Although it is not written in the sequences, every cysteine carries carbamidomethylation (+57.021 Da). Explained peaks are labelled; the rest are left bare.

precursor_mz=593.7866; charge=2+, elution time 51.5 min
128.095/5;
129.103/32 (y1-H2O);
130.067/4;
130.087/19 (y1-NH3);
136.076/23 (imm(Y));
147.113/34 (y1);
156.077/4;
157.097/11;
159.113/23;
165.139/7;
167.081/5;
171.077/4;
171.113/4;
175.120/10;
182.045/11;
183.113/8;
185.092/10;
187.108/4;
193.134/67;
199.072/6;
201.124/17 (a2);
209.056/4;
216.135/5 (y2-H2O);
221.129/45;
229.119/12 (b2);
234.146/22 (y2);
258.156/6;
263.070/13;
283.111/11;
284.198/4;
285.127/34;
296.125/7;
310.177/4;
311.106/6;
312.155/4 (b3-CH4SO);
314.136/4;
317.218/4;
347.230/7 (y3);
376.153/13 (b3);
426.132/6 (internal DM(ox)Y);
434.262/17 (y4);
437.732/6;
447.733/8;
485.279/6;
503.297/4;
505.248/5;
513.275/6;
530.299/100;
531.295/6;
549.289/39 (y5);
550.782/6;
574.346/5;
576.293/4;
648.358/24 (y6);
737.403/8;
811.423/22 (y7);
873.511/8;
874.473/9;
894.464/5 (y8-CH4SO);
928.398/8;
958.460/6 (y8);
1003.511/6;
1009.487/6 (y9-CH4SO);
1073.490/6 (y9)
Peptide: LDM(ox)YVN(deam)SLSK
Assignment confidence: 0.99
Elemental formula: C51H83N11O19S
Calculated mass: 1185.5587 Da
Matched intensity: 38%
Bonds covered: 9 of 9
Source protein: Beta-ureidopropionase (100329149, D2Y5R5)
Position in protein: 364-373
Taxon: Bombyx mori
Measured neutral mass: 1185.559 Da
Residues the ladder does not order: none

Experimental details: Derived from Bombyx mori. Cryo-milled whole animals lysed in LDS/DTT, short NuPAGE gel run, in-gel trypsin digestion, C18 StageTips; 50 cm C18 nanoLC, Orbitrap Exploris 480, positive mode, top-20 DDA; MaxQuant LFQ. Sample details: material: whole animal; time: pupa, day 3 post-pupation; stage: pupa. Cleavage enzyme: trypsin. Measured on Orbitrap Exploris 480 (HCD).